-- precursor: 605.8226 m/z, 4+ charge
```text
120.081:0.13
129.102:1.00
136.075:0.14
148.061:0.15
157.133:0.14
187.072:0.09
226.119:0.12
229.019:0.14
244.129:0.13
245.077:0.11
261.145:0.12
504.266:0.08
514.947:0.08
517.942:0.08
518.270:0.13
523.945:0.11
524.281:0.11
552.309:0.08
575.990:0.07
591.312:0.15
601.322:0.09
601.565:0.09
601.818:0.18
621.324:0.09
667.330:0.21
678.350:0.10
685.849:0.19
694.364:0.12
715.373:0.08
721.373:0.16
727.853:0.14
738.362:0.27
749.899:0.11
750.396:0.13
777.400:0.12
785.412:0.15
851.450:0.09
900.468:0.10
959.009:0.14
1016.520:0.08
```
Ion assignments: 136.075 [imm Y], 148.061 [y1], 187.072 [int. DA], 226.119 [b2-18], 244.129 [b2], 261.145 [y2], 504.266 [y4], 523.945 [b14^3], 524.281 [b14^3+i], 601.322 [parent-18^4], 601.565 [parent-17^4], 601.818 [parent-17^4+i], 621.324 [b11^2], 667.330 [y5], 685.849 [b12^2], 738.362 [y6], 749.899 [b13^2], 750.396 [b13^2+i], 785.412 [b14^2], 851.450 [y7], 959.009 [b17^2], 1016.520 [b18^2]
What it could be:
1) KDAEALSQRLEEKALAYDKLE (almost certain, 99%)
PTMs: none
Cleavages seen: 11 of 20
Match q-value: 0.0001

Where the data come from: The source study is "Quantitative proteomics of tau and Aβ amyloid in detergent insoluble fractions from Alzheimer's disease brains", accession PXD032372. Sample source (organism): Homo sapiens. Recorded for this sample: material: frontal cortex; clinical group: Alzheimer's disease. enzyme=Lys-N. Precursors were fragmented using HCD; instrument: Orbitrap Eclipse.